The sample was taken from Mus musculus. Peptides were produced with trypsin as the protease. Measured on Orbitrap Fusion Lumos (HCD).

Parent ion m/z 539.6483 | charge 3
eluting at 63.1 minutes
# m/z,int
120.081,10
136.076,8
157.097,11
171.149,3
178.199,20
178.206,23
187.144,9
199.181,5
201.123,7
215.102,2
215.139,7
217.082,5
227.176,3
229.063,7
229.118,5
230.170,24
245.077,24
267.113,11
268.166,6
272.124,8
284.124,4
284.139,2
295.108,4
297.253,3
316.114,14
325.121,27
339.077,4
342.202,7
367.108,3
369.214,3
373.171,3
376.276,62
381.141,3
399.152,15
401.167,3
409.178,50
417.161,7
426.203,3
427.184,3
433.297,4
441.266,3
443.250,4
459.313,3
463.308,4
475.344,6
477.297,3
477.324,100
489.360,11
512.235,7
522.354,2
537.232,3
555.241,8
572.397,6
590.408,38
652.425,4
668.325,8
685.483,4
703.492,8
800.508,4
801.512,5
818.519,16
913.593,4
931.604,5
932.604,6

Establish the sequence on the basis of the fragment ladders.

The 3+ precursor at m/z 539.6483 corresponds to a neutral mass of 1615.923 Da.

y series, reading in from the C-terminus, initial value water plus a proton (19.018):
y1 376.276: +357.258 = K(+229.16)
y2 477.324: +101.048 = T
y3 590.408: +113.084 = L/I
y4 703.492: +113.084 = L/I
y5 818.519: +115.027 = D
y6 931.604: +113.085 = L/I
From: last y ion; to: whole peptide (MH+); difference: 685.33 = an unassigned stretch

Here is the b series, read from the N-terminus and starting from a proton (1.007):
b ion 157.097: +156.090 = possibly R, or G + V (order not shown)
b ion 272.124: +115.027 = D
b ion 401.167: +129.043 = E

The complement of y 931.604 lies 285.17 from b 401.167: possibly V + W (order not shown)

The steps fix {156.090}DE{285.17}LDLLTK(tmt), where a mass stands for residues that they leave open. L = Leu or Ile.

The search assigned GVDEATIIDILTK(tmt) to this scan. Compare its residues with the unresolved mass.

GV accounts for the 156.090 gap (calc. 156.090).
ATI accounts for the 285.17 gap (calc. 285.169).
The peptide's calculated mass is 1615.924 Da.

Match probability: 0.99
Ions assigned:
ion	m/z
y1	376.276
y2	477.324
y3	590.408
y4	703.492
y5	818.519
y6	931.604
b2	157.097
b3	272.124
b4	401.167
y2-H2O	459.313
y3-H2O	572.397
y4-H2O	685.483
y5-H2O	800.508
y6-H2O	913.593
b6-H2O	555.241
b7-H2O	668.325
a4	373.171
TI-CO internal	187.144
II-CO internal	199.181
ID-CO internal	201.123
VD internal	215.102
TI internal	215.139
DE-CO internal	217.082
II internal	227.176
ID internal	229.118
DE internal	245.077
DEA internal	316.114
IID internal	342.202
DEAT internal	417.161
TIID internal	443.250
intact tag	230.170